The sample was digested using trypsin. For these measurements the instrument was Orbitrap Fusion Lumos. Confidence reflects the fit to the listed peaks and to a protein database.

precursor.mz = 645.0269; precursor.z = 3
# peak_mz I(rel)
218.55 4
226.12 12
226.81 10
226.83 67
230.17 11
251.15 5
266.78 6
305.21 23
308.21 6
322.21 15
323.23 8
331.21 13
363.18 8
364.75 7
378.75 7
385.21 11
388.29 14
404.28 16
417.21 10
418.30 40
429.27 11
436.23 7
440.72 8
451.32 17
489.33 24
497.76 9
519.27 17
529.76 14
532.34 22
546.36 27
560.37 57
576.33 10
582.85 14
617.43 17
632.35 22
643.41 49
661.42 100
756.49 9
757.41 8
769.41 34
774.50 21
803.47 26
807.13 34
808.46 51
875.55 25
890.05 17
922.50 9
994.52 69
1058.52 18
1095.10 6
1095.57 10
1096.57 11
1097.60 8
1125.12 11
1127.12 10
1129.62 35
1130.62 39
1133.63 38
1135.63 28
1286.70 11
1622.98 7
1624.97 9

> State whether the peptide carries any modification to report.
Yes; a TMTpro tag on the N-terminus and oxidation on M11.

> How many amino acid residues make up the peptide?
It contains 14 residues.

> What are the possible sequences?
(tmtpro)-LAATITPQHLM(ox)FNR
Chance of being right: 0.99

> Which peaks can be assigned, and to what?
- tag ion, 305.21
- int(PQH), 363.18
- y6-CH4SO 2+, 385.21
- y6 2+, 417.21
- b1, 418.30
- y3, 436.23
- b2, 489.33
- y8-CH4SO 2+, 497.76
- y4-CH4SO, 519.27
- y8 2+, 529.76
- b3, 560.37
- y5-CH4SO, 632.35
- b4-H2O, 643.41
- b4, 661.42
- b5-H2O, 756.49
- y6-CH4SO, 769.41
- b5, 774.50
- b6, 875.55
- y8-CH4SO, 994.52
- y8, 1058.52
- y9-CH4SO, 1095.57
- y9-CH4SO isotope, 1096.57

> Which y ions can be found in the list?
y3, y6 and y8.

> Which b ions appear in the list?
b1, b2, b3, b4, b5 and b6.

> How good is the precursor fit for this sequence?
The theoretical value, m/z 645.0265, yields a relative error of +0.7 ppm.

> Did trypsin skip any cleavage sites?
No.